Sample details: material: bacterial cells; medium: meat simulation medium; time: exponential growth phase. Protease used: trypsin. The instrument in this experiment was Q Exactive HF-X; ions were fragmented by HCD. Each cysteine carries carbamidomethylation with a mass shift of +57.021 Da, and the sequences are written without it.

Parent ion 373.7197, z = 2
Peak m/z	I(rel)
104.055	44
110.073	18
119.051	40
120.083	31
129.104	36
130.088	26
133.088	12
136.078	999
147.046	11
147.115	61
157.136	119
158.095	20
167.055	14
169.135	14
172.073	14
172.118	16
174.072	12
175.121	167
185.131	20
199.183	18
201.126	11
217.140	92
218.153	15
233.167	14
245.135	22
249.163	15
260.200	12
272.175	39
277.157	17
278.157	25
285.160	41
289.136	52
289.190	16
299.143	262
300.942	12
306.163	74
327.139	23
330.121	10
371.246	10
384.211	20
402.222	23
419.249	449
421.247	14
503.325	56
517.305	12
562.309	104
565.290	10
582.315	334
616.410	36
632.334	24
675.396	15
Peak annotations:
b6-H2O: 582.32
a2: 157.14
y5: 562.31
y1: 147.12
imm(M): 104.06
internal LGN: 285.16
y1-H2O: 129.10
y1-NH3: 130.09
y2: 278.16
b2: 185.13
y6: 675.40
Candidate sequences:
1. ALGNLMK - highly likely, 95%
Chemical formula: C32H59N9O9S | Monoisotopic mass: 745.4156 Da | Error: +12.3 ppm | Share of listed intensity explained: 23% | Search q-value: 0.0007 | Protein match: S1-like domain-containing RNA-binding protein (RAK27_17415, A0AAW9K9F3) | Position in protein: 265-271 | Precursor neutral mass: 745.425 Da | Residues the ladder does not order: G3-L5